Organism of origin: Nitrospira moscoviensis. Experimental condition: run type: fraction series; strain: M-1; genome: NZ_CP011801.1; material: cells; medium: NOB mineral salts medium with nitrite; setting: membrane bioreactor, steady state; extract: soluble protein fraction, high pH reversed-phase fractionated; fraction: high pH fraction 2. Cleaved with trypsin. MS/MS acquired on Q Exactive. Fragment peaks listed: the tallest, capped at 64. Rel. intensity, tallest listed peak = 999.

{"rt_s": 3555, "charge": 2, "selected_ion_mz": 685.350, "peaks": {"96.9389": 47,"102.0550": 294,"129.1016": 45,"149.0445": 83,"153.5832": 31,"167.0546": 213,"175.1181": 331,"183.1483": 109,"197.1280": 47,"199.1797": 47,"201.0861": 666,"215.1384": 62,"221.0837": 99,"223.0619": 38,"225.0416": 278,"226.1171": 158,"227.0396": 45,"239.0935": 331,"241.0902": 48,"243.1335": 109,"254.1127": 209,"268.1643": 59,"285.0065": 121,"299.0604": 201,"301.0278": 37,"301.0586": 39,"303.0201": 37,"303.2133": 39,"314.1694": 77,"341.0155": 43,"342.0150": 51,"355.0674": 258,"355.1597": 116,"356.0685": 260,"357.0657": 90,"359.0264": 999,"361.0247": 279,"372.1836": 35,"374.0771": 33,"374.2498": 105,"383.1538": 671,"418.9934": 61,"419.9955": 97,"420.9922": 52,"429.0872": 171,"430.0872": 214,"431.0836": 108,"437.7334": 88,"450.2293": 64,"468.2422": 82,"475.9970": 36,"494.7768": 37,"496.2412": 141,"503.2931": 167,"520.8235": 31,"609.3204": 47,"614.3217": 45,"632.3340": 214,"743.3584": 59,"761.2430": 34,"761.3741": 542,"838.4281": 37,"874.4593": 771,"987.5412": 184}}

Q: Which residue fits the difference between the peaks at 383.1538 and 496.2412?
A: The residue matching the gap of 113.0874 is leucine or isoleucine (L/I), residue mass 113.0841.

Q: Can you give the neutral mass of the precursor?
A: Computed: 1368.685 Da. Method: (m/z − 1.00728) × 2.

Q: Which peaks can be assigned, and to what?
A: 175.12 is y1 +R, 303.21 is y2 +K, 374.25 is y3 +A, 503.29 is y4 +E, 632.33 is y5 +E, 761.37 is y6 +E, 874.46 is y7 +L, 437.73 is y7 2+, 987.54 is y8 +I, 254.11 is b3 +[Gln->pyro-Glu]-QAA, 383.15 is b4 +E, 496.24 is b5 +I, 609.32 is b6 +L, 614.32 is y5-H2O, 743.36 is y6-H2O, 372.18 is y6-H2O 2+, 226.12 is a3, 355.16 is a4, 468.24 is a5, 314.17 is internal-AEI, 102.06 is imm. E

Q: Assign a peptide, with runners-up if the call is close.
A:
1. [Gln->pyro-Glu]-QAAEILEEEAKR (prob. 99%)

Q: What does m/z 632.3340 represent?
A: Identity of m/z 632.3340: y5 - the last 5 residues (EEAKR), charge 1+.

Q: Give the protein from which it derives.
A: Small ribosomal subunit protein uS2 (rpsB, A0A0K2GB56), residues 75 to 86.